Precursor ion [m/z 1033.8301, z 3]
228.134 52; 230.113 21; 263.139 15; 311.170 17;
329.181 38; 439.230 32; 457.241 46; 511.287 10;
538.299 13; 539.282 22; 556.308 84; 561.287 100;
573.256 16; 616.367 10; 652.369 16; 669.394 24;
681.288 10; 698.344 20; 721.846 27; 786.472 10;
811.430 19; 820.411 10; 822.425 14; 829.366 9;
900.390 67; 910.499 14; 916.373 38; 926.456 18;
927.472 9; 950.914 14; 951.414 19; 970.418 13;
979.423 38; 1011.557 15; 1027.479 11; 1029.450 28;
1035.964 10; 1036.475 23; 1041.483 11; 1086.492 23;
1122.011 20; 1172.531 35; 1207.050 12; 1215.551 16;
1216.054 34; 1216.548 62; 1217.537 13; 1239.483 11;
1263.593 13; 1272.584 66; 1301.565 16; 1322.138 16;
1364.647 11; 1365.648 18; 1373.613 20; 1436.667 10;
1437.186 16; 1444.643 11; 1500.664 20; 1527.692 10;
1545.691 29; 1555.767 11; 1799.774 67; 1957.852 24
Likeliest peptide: (cam)-GLTQVLSTATLGTPSDAQEMDDLHPSTEK, 60%; alternatively something else, 40%
Measured neutral mass: 3098.468 Da
Explained peaks: b2 (228.134), int. TQ (230.113), b3-H2O (311.170), b3 (329.181), b4-H2O (439.230), b4 (457.241), b5-H2O (538.299), b5-NH3 (539.282), b5 (556.308), y5 (561.287), b6-NH3 (652.369), b6 (669.394), y6 (698.344), y7 (811.430), y16 2+ (900.390), b9-H2O (910.499), y8 (926.456), y17 2+ (950.914), y17 2+ M+1 (951.414), y18-H2O 2+ (970.418), y18 2+ (979.423), y19 2+ (1035.964), y9 (1041.483), y20 2+ (1086.492), y21 2+ (1122.011), y10 (1172.531), y23-H2O 2+ (1207.050), y23 2+ (1216.054), y23 2+ M+1 (1216.548), y24-H2O 2+ (1263.593), y24 2+ (1272.584), y11 (1301.565), y27 2+ (1436.667), y13 (1500.664), y16 (1799.774), y18 (1957.852)

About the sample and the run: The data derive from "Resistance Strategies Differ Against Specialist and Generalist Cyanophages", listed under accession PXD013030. Experimental condition: organism: Synechococcus; treatment: cyanophage infection. Enzymatic digestion was performed using trypsin. Spectra were recorded on Q Exactive using HCD fragmentation.